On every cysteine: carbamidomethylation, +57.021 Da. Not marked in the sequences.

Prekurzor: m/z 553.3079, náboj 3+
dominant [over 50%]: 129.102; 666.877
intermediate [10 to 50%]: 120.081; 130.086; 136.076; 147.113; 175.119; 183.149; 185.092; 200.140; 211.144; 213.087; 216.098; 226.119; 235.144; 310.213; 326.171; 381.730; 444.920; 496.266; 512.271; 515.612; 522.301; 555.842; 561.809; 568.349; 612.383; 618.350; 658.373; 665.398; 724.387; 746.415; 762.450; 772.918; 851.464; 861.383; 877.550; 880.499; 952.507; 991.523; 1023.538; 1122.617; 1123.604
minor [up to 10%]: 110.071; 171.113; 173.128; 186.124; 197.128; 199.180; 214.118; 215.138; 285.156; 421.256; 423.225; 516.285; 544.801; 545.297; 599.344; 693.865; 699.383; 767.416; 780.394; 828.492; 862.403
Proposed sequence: IPDPLVATGNKMFVR
Estimated probability: 99%
Mods: none
Molecular formula: C75H124N20O20S
Calculated mass: 1656.9021 Da
Precursor mass error: -0.2 ppm
Cleavages seen: 10 of 14
Precursor neutral mass: 1656.902 Da
Fragment matches: y12^2 (666.877), y9 (1023.538), int(PD) (213.087), a2 (183.149), b2 (211.144), imm. F (120.081), y13^2 (724.387), y10^2 (561.809), y14^2 (772.918), y14^3 (515.612), y12^3 (444.920), int(PD-28) (185.092), y8 (952.507), y10 (1122.617), y1 (175.119), y11^2 (618.350), b3 (326.171), int(PLV) (310.213), y7 (851.464), y9^2 (512.271), int(VA) (171.113), b11-17^2 (545.297), b4 (423.225), y3 (421.256)

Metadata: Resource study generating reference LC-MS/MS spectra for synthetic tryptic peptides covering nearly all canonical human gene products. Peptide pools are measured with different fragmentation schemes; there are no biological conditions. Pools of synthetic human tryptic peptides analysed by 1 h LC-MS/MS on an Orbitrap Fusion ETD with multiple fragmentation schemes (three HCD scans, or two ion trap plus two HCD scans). Experimental condition: run type: standard. Fragmentation method: HCD. The peptides are synthetic standards.